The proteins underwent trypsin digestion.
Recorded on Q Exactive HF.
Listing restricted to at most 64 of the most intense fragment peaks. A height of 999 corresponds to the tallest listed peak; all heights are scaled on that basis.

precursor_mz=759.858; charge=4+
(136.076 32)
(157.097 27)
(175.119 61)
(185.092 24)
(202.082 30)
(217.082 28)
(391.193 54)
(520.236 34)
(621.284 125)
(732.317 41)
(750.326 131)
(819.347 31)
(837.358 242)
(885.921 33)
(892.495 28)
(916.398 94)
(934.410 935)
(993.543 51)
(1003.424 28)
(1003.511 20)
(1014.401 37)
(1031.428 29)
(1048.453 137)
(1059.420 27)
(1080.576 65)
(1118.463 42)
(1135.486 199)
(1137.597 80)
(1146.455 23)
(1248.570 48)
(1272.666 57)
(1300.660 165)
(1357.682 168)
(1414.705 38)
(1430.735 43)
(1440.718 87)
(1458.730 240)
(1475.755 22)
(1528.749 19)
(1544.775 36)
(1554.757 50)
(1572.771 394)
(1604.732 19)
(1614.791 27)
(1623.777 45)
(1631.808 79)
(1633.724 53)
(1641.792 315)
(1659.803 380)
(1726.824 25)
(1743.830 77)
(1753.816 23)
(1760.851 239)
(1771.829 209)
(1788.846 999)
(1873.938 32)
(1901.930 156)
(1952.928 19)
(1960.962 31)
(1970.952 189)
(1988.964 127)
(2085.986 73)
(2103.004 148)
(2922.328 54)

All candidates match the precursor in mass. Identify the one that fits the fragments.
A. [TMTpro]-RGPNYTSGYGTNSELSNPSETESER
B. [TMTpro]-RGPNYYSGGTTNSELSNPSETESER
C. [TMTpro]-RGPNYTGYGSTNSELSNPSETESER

A. Matched b and y fragment ions: 23 for A, 19 for B and 20 for C.

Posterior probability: 0.99
Peak annotations: 1788.85 is b14, 934.41 is y8, 1572.77 is b12, 1659.80 is b13, 1641.79 is b13-H2O, 837.36 is y7, 1458.73 is b11, 1760.85 is a14, 1771.83 is b14-NH3, 1135.49 is y10, 1970.95 is b16-H2O, 1357.68 is b10, 1300.66 is b9, 1901.93 is b15, 2103.00 is b17, 1048.45 is y9, 750.33 is y6, 1988.96 is b16, 621.28 is y5, 916.40 is y8-H2O, 1440.72 is b11-H2O, 1137.60 is b8, 1631.81 is a13, 2085.99 is b17-NH3, 1080.58 is b7, 175.12 is y1, 1272.67 is a9, 391.19 is y3, 993.54 is b6, 1554.76 is b12-H2O, 1248.57 is y11, 1430.74 is a11, 1118.46 is y10-NH3, 732.32 is y6-H2O, 1544.78 is a12, 520.24 is y4, 885.92 is b14-H2O 2+, 1873.94 is a15, 136.08 is imm(Y), 1960.96 is a16, 819.35 is y7-H2O, 202.08 is int. NS, 1031.43 is y9-NH3, 217.08 is int. SE, 892.50 is b5, 157.10 is int. PS-CO, 185.09 is int. PS